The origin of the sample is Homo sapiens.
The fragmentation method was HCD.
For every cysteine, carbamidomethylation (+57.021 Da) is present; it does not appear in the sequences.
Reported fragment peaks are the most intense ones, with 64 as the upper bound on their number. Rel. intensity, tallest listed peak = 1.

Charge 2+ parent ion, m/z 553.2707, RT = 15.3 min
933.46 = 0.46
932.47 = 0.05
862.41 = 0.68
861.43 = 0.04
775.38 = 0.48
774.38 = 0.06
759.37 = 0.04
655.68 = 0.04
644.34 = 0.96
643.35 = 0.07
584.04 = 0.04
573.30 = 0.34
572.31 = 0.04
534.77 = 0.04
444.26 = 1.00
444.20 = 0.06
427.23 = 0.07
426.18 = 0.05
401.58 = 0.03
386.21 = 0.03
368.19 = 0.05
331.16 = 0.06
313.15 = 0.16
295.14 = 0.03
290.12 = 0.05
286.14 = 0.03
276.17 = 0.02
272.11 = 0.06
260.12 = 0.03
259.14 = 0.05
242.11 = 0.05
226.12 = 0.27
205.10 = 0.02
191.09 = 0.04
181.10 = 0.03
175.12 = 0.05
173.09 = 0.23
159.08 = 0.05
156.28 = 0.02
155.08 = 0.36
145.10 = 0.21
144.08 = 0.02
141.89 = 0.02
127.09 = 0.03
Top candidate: ATASMAQ(deam)PATR
Match confidence: 99%
Mods: deamidation on Q7; Formula: C44H76N14O17S; Calculated mass: 1104.5234 Da; Order taken from the database: A1-T2, P8-A9
Annotated peaks: 145.10 is a2; 155.08 is b2-H2O; 159.08 is int AS; 173.09 is b2; 175.12 is y1; 226.12 is b3-H2O; 242.11 is int TAS-H2O; 259.14 is y2-NH3; 260.12 is int TAS; 272.11 is int ASM-H2O; 276.17 is y2; 290.12 is int ASM; 313.15 is b4-H2O; 331.16 is b4; 427.23 is y4-NH3; 444.20 is b5-H2O; 444.26 is y4; 573.30 is y5; 644.34 is y6; 775.38 is y7; 862.41 is y8; 933.46 is y9